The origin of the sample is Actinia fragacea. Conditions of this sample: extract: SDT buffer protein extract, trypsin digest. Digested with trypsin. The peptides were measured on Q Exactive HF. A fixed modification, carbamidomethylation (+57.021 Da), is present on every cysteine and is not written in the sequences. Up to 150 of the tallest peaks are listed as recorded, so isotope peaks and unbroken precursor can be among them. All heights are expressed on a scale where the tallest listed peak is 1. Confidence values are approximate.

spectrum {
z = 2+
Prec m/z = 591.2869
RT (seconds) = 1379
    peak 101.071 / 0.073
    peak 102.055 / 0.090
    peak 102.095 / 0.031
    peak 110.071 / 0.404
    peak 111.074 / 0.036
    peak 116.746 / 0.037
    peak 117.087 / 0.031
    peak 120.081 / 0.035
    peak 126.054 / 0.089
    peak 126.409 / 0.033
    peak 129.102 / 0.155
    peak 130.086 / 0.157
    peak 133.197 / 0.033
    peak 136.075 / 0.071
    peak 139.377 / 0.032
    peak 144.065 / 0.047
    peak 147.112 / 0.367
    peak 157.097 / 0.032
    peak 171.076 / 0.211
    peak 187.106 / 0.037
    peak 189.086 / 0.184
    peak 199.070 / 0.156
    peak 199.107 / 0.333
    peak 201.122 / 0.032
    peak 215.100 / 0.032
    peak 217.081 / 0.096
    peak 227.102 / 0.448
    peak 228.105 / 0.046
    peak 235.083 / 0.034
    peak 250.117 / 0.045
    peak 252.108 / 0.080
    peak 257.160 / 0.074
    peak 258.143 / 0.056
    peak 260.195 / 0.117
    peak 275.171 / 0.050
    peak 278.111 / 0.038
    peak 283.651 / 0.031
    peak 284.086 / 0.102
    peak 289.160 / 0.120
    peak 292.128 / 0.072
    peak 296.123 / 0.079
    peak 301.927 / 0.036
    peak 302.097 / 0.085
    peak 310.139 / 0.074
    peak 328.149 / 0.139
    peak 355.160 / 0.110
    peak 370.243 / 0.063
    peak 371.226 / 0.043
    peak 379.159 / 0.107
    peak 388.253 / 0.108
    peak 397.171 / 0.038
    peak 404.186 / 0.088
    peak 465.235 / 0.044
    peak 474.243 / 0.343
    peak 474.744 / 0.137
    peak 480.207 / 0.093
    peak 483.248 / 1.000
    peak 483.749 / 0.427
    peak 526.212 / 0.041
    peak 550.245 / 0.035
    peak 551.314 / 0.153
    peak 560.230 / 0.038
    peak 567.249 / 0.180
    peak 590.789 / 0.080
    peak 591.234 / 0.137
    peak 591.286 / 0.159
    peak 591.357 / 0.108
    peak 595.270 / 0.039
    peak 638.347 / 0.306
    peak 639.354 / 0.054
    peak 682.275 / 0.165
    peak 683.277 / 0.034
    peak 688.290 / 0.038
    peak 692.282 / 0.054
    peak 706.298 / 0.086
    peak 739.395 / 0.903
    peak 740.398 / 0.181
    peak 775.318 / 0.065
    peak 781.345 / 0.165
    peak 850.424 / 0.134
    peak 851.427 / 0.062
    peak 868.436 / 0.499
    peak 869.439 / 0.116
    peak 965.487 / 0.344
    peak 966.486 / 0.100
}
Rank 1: ESPETSYQIK 99%
Elemental formula: C51H80N12O20
Calculated mass: 1180.5612 Da
Precursor mass error: -1.6 ppm
From protein: Death-associated protein kinase 3-like (LOC116288077, A0A6P8H5A6)
Precursor neutral mass: 1180.559 Da
Order not shown by the fragments: E1-S2
Ions assigned: 483.248 y8++, 739.395 y6, 868.436 y7, 227.102 int. PE, 483.749 y8++ iso1, 147.112 y1, 965.487 y8, 474.243 y8-H2O++, 199.107 int. PE-CO, 638.347 y5, 189.086 a2, 740.398 y6 iso1, 591.286 precursor++, 130.086 y1-NH3, 199.070 b2-H2O, 129.102 y1-H2O, 551.314 y4, 328.149 int. PET, 474.744 y8-H2O++ iso1, 850.424 y7-H2O, 260.195 y2, 869.439 y7 iso1, 388.253 y3, 379.159 int. SYQ, 966.486 y8 iso1, 217.081 b2, 480.207 int. TSYQ, 102.055 a1, 706.298 int. PETSYQ, 296.123 b3-H2O, 310.139 int. PET-H2O, 101.071 imm Q, 292.128 int. YQ, 136.075 imm Y, 370.243 y3-H2O, 851.427 y7-H2O iso1, 639.354 y5 iso1, 228.105 int. PE iso1, 371.226 y3-NH3, 526.212 b5-H2O